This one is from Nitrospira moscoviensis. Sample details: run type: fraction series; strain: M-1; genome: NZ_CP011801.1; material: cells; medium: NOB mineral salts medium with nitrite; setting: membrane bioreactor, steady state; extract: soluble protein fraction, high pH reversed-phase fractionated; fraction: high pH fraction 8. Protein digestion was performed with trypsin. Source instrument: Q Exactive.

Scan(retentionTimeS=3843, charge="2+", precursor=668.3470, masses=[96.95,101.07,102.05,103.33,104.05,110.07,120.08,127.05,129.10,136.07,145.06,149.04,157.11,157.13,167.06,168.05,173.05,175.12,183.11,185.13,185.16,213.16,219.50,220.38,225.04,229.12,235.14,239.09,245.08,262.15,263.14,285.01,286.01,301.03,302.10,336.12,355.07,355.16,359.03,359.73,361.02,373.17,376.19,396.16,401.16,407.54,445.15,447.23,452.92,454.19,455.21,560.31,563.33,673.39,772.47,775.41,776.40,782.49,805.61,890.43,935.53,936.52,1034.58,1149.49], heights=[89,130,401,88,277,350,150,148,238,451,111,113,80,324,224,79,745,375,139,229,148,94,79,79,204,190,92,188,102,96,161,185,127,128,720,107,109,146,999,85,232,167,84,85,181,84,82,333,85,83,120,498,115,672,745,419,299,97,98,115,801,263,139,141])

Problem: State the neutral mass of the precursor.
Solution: The neutral mass is 1334.679 Da, from (m/z − 1.00728) × 2.

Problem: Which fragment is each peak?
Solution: 102.05 -> imm E, 136.07 -> imm Y, 145.06 -> a2, 157.11 -> y1-H2O, 157.13 -> int LA-CO, 173.05 -> b2, 175.12 -> y1, 185.13 -> int LA, 185.16 -> int VI-CO, 213.16 -> int VI, 229.12 -> int EV, 235.14 -> int VY-CO, 245.08 -> int DE, 262.15 -> y2, 263.14 -> int VY, 302.10 -> b3, 373.17 -> a4, 376.19 -> y3, 401.16 -> b4, 447.23 -> y4, 560.31 -> y5, 673.39 -> y6, 772.47 -> y7, 935.53 -> y8

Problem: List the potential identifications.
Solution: GDEVYVILANSR 0.99